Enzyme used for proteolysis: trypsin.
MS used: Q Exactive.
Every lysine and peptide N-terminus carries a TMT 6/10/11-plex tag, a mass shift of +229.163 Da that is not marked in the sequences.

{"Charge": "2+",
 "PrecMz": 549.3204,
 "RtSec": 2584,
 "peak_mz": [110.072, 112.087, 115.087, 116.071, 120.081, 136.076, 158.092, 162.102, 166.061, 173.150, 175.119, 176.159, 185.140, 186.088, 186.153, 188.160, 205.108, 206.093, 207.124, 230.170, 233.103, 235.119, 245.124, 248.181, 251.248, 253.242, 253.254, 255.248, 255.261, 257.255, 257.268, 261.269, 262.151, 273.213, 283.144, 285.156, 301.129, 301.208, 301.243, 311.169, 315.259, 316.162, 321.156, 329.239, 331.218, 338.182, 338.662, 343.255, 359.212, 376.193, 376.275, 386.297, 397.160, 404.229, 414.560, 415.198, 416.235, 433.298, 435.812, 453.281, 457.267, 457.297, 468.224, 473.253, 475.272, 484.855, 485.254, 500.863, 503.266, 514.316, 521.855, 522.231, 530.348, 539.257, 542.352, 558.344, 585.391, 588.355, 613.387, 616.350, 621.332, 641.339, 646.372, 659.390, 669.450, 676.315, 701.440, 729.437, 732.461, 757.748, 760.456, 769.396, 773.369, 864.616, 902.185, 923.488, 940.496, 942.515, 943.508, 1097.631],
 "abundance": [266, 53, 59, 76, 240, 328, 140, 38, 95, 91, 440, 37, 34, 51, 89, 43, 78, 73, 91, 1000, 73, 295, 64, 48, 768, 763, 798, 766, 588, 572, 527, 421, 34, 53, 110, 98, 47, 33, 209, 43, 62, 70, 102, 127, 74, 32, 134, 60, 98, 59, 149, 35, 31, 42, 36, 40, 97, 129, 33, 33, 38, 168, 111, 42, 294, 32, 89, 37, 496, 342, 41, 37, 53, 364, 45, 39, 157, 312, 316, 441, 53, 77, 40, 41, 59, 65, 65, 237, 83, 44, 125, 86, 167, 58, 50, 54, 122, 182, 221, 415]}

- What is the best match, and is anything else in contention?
  - VQGVFYR - confident

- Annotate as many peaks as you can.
  175.12,y1+
338.18,y2+
485.25,y3+
641.34,y5+
769.40,y6+
329.24,b1+
457.30,b2+
514.32,b3+
613.39,b4+
760.46,b5+
158.09,y1-NH3+
321.16,y2-NH3+
468.22,y3-NH3+
301.24,a1+
585.39,a4+
732.46,a5+
1097.63,parent+
112.09,imm R-NH3
120.08,imm F
136.08,imm Y
230.17,intact tag

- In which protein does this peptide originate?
  acylphosphatase (KIW84_061998, A0A9D4W7G0, Pisum sativum), residues 71 to 77.

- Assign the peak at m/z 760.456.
  Ion: b5+. m/z: 760.456. Corresponds to the first 5 residues (VQGVF), charge 1+.